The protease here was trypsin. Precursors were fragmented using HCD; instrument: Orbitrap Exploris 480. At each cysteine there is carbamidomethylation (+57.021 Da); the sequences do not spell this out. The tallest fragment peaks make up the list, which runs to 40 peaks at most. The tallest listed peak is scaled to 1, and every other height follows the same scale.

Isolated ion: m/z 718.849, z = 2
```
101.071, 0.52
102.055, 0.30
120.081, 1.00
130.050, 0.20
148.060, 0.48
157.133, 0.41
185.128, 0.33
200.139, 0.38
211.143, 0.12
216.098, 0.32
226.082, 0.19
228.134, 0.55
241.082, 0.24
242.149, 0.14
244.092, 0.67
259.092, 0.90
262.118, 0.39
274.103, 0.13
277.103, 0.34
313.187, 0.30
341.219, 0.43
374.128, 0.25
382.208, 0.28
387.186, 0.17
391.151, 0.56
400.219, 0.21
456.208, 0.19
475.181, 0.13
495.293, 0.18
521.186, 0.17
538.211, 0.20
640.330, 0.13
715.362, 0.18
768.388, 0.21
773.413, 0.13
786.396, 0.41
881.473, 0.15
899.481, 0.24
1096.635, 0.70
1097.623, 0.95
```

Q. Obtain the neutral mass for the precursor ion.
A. The value is 1435.683 Da, the product of (m/z − 1.00728) and 2.

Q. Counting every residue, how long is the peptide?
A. Length: 13 residues.

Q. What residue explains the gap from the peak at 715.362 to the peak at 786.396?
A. The observed gap, 71.034, agrees with the residue mass of alanine (A), 71.037.

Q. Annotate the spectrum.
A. 148.060 is y1 +E; 277.103 is y2 +E; 538.211 is y4 +FN; 185.128 is b2 +AL; 313.187 is b3 +Q; 400.219 is b4 +S; 715.362 is b7 +LSD; 786.396 is b8 +A; 899.481 is b9 +L; 130.050 is y1-H2O; 259.092 is y2-H2O; 521.186 is y4-NH3; 382.208 is b4-H2O; 495.293 is b5-H2O; 768.388 is b8-H2O; 881.473 is b9-H2O; 157.133 is a2; 216.098 is int(QS); 226.082 is int(NE-H2O); 242.149 is int(LQ); 244.092 is int(NE); 262.118 is int(FN); 274.103 is int(SDA); 387.186 is int(LSDA); 101.071 is immonium Q; 102.055 is immonium E; 120.081 is immonium F

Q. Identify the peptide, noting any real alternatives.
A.
  ALQSLSDALFNEE (0.99)

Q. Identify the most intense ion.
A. m/z 120.081 corresponds to immonium F, i.e. the immonium ion of phenylalanine.